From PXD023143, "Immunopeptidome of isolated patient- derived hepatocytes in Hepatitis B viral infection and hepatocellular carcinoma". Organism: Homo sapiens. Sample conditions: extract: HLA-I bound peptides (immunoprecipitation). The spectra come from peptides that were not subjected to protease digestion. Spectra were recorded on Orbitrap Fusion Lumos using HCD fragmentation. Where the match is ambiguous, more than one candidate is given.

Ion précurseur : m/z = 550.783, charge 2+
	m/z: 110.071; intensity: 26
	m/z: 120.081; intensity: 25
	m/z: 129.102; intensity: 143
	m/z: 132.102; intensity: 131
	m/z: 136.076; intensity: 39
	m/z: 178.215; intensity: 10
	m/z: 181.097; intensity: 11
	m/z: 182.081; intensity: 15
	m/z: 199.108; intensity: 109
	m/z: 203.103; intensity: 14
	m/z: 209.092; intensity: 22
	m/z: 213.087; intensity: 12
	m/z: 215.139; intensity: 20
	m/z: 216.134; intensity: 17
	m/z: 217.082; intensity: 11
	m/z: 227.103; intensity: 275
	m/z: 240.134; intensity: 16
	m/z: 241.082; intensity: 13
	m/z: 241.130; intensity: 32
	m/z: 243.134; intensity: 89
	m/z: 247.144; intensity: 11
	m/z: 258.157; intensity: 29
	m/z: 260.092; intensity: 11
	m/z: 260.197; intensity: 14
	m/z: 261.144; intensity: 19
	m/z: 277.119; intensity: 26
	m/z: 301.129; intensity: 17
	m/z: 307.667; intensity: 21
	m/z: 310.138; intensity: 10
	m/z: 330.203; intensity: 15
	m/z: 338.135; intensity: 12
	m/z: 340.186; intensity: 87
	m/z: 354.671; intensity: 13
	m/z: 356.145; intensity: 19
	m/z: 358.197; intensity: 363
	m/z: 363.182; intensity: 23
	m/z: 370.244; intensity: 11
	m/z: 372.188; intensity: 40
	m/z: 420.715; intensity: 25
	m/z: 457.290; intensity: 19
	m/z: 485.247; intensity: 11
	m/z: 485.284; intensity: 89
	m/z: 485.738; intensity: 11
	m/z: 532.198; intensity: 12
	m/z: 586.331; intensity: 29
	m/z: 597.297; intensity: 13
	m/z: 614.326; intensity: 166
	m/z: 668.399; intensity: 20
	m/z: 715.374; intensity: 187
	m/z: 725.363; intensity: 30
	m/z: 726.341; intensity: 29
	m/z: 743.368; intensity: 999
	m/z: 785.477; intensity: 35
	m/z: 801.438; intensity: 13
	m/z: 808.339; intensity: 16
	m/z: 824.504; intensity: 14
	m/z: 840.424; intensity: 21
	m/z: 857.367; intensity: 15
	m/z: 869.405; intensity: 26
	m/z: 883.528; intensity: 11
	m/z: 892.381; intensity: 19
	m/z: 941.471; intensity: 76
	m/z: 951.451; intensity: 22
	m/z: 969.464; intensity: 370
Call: TRVQEEPEL
How sure: almost certain
Theoretical neutral mass: 1099.5510 Da | Backbone bonds with an ion: 6 of 8 | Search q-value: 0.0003 | Species: Homo sapiens
Identified fragments: 132.10 = y1, 261.14 = y2, 358.20 = y3, 258.16 = b2, 485.28 = b4, 614.33 = b5, 307.67 = b5^2+, 743.37 = b6, 372.19 = b6^2+, 840.42 = b7, 420.72 = b7^2+, 969.46 = b8, 243.13 = y2-18, 340.19 = y3-18, 241.13 = b2-17, 597.30 = b5-17, 725.36 = b6-18, 726.34 = b6-17, 363.18 = b6-18^2+, 951.45 = b8-18, 457.29 = a4, 586.33 = a5, 715.37 = a6, 941.47 = a8, 199.11 = EP-28 internal, 209.09 = EP-18 internal, 227.10 = EP internal, 338.14 = EEP-18 internal, 356.15 = EEP internal